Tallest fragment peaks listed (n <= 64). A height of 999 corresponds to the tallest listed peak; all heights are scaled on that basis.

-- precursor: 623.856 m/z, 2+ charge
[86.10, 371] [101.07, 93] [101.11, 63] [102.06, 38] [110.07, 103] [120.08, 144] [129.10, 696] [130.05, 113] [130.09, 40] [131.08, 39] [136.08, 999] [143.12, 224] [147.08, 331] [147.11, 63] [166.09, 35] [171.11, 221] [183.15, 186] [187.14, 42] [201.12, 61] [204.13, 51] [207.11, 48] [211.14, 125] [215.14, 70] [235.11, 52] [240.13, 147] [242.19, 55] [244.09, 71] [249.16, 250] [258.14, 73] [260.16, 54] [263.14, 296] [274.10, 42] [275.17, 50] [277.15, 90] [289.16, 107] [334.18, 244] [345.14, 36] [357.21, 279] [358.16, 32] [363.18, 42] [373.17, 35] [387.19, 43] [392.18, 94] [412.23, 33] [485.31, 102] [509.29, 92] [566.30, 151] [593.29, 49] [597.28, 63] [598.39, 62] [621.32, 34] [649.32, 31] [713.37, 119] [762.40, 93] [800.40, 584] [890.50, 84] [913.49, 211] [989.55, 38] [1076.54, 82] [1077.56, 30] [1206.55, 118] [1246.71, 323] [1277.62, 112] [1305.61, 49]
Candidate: KEDLYLKPIQ, very strong
Matched intensity: 40%; Bond coverage: 7 of 9; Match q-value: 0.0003; Species: Mus musculus; Peptide ends: one end was not made by the enzyme; Stretches of unproven order: K1-E2, L4-Y5
Peak assignments: 147.08 [y1], 260.16 [y2], 357.21 [y3], 485.31 [y4], 598.39 [y5], 258.14 [b2], 373.17 [b3], 649.32 [b5], 762.40 [b6], 890.50 [b7], 130.05 [y1-17], 240.13 [b2-18], 101.11 [a1], 621.32 [a5], 1246.71 [parent], 358.16 [internal EDL], 392.18 [internal DLY], 86.10 [immonium L/I], 101.07 [immonium Q], 102.06 [immonium E], 136.08 [immonium Y]

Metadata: Sample from Mus musculus. Proteolytic enzyme: trypsin. What were the spectra measured on? timsTOF. Processing: isotope clusters collapsed and converted to charge 1; other peaks left as measured.